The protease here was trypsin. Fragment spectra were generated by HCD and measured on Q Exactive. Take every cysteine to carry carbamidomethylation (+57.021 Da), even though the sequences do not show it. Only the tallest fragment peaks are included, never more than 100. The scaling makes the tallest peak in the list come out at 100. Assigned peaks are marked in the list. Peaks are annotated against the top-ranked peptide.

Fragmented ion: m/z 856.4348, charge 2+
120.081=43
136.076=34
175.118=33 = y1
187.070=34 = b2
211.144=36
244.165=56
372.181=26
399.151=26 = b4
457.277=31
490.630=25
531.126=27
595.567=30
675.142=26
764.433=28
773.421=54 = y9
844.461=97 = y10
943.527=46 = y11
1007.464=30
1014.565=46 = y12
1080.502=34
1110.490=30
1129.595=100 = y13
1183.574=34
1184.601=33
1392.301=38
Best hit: ADDPALDAVAGSVGGALGR, probability 0.90
Matched intensity: 44%